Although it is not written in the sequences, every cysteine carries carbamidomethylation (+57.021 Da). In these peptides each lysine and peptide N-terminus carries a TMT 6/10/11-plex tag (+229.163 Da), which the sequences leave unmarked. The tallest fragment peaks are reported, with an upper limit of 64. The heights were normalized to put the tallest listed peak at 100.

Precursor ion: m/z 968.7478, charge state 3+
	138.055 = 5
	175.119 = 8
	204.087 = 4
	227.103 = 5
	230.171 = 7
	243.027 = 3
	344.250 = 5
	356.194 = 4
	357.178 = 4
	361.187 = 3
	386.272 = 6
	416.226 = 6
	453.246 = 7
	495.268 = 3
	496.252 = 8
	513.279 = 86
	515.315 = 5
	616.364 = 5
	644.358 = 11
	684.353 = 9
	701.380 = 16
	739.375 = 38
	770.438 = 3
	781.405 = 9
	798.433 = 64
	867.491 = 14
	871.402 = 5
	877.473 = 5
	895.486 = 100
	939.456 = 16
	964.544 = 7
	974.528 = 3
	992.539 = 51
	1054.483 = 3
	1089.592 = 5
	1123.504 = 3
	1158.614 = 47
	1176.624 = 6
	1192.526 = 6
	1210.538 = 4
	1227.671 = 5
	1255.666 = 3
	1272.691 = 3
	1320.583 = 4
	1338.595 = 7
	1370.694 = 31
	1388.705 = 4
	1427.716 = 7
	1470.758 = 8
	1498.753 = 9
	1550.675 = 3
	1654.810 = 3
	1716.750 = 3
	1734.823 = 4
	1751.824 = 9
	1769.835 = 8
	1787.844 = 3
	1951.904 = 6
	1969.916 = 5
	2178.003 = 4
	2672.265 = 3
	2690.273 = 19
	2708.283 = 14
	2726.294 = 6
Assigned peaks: 175.12: y1 +R, 416.23: y4 +PSG, 513.28: y5 +P, 739.38: y7 +PE, 939.46: y9 +AE, 1054.48: y10 +D, 386.27: b1 +R, 515.32: b2 +E, 644.36: b3 +E, 701.38: b4 +G, 798.43: b5 +P, 895.49: b6 +P, 992.54: b7 +P, 1089.59: b8 +P, 495.27: y5-H2O, 496.25: y5-NH3, 361.19: y7-H2O^2, 1123.50: y11-H3PO4, 1210.54: y12-H3PO4, 1338.60: y14-H3PO4, 1550.68: y16-H3PO4, 684.35: b4-NH3, 781.41: b5-NH3, 877.47: b6-H2O, 974.53: b7-H2O, 1158.61: b9-H3PO4, 1255.67: b10-H3PO4, 1370.69: b11-H3PO4, 1427.72: b12-H3PO4, 1498.75: b13-H3PO4, 616.36: a3, 770.44: a5, 867.49: a6, 964.54: a7, 227.10: int. EP, 230.17: cleaved tag
Match: REEGPPPPS[+79.9663]PDGASS[+79.9663]DAEPEPPSGR
Certainty: 70%
Alternatives: REEGPPPPS[+79.9663]PDGAS[+79.9663]SDAEPEPPSGR [25%]
Positional isomers that this scan does not fully resolve.
Species: Homo sapiens | Neutral mass: 2903.222 Da

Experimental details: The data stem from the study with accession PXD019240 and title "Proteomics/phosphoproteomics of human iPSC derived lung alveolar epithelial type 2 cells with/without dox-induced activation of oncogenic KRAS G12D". The sample under study is from Homo sapiens. Conditions of this sample: strain: iPSC line with NKX2-1 GFP and SFTPC tdTomato reporters; material: iPSC-derived alveolar epithelial type 2 cells; genotype: doxycycline-inducible KRAS G12D in AAVS1; extract: phosphopeptide enrichment; tmt mix: doxycycline vs vehicle. The proteins underwent trypsin digestion. MS/MS acquired on Q Exactive HF-X. Note that fragments of known charge are reported as if singly charged.